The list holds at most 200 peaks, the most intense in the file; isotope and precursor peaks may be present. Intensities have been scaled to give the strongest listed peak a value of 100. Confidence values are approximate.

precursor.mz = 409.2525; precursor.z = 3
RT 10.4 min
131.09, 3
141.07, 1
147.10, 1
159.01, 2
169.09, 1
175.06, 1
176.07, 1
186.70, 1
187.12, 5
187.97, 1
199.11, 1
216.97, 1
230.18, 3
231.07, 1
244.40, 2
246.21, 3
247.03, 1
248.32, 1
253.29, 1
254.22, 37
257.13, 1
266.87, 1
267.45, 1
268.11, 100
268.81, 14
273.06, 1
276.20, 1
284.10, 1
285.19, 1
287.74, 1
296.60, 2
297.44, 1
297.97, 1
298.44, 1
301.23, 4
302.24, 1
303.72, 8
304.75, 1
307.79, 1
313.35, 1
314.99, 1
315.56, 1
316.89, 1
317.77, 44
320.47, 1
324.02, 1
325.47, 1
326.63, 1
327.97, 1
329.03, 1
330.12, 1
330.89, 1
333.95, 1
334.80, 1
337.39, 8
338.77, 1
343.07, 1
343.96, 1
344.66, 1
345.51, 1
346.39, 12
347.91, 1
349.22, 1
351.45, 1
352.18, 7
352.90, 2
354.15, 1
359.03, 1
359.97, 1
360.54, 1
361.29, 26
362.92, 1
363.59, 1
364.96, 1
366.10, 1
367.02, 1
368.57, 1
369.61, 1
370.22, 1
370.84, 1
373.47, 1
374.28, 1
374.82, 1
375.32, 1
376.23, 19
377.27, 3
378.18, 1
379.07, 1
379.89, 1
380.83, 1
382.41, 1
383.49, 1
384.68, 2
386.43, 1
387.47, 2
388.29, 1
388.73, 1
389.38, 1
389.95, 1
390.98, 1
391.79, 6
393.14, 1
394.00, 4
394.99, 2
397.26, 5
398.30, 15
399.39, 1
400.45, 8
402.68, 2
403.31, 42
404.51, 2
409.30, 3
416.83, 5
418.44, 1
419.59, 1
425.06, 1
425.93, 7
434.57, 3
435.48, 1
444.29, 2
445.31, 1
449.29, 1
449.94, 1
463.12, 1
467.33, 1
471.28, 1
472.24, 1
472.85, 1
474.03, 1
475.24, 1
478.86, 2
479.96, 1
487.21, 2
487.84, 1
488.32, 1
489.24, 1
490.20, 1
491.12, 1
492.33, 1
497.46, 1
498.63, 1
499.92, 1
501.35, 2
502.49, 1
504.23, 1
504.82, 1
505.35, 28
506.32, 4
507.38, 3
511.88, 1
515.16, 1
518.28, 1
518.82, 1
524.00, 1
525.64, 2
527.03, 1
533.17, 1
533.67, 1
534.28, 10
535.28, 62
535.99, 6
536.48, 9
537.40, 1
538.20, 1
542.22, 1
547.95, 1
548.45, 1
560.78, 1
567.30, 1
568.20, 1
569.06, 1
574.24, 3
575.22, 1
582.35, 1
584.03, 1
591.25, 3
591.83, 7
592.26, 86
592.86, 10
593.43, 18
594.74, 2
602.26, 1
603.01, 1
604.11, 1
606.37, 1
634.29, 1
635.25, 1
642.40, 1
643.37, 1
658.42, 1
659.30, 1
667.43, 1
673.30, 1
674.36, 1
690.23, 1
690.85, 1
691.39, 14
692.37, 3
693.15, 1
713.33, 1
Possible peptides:
- [TMT6plex]-APHVSEK[TMT6plex] (0.99)
Modified residues: a TMT 6/10/11-plex tag on the N-terminus and a TMT 6/10/11-plex tag on K7; Calculated mass: 1224.7232 Da; Mass error: +10.1 ppm; Matched intensity: 62%; Cleavages seen: 6 of 6; From protein: Large ribosomal subunit protein uL23 (rplW, P0ADZ2); Location: 13-19; Organism: Escherichia coli; Order not fixed by the main ion series: none
Fragment matches: 268.11 is b3++, 296.60 is y3++, 301.23 is b1+, 317.77 is b4++, 346.39 is y4++, 361.29 is b5++, 376.23 is y1+, 377.27 is y1+ iso1, 398.30 is b2+, 399.39 is b2+ iso1, 403.31 is precursor-H2O+++, 425.93 is b6++, 505.35 is y2+, 506.32 is y2+ iso1, 535.28 is b3+, 592.26 is y3+, 691.39 is y4+, 692.37 is y4+ iso1

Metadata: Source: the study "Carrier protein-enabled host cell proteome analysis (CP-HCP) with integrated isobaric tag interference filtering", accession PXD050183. The biological material was derived from Escherichia coli. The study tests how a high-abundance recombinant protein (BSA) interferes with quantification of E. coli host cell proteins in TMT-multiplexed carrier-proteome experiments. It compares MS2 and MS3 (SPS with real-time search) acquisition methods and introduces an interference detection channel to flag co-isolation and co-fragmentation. Experimental condition: strain: DH5-alpha; material: cell lysate digest; medium: LB broth. The enzyme used for digestion was trypsin. Mass spectrometer: Orbitrap Fusion. Fragmentation method: CID. Fragment tolerance: 0.5 m/z.